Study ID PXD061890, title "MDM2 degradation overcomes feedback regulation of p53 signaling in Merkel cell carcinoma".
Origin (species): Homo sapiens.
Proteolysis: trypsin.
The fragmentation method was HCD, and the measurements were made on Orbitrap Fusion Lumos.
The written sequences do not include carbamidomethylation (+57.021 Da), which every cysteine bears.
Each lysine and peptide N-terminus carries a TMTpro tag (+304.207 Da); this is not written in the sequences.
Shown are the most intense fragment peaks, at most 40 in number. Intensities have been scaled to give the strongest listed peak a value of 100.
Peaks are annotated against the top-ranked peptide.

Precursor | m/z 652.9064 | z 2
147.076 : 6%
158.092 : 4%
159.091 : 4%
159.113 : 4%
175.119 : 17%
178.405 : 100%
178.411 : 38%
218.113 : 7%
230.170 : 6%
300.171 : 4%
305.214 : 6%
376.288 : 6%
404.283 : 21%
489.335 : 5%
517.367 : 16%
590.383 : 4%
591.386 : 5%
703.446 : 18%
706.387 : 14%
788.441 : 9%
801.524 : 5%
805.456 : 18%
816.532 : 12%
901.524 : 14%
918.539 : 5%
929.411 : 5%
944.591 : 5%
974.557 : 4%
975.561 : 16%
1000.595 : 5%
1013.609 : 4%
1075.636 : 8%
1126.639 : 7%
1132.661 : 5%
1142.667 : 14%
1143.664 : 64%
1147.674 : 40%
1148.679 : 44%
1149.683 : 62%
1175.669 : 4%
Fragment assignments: y1 +R at 175.119, y6 at 788.441, y7 +I at 901.524, b1 +V at 404.283, b2 +I at 517.367, b3 +W at 703.446, b4 +L at 816.532, b5 +Q at 944.591, y1-NH3 at 158.092, b6-H2O at 1013.609, a1 at 376.288, immonium W at 159.091, cleaved tag at 305.214
Assignment: VIWLQSVR
Reliability: 0.99
Other possibilities: none
PTMs: only the fixed ones
Monoisotopic mass: 1303.7937 Da
Precursor error: +3.5 ppm
Backbone bonds with an ion: 6 of 7
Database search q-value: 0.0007
Species: Homo sapiens
Precursor neutral mass: 1303.798 Da
Likely co-fragmented peptide: LACGVIGIAQ (2+), giving y1 at 147.076, y2 at 218.113, b2 at 489.335, b4 at 706.387, b5 at 805.456, b6 at 918.539, b7 at 975.561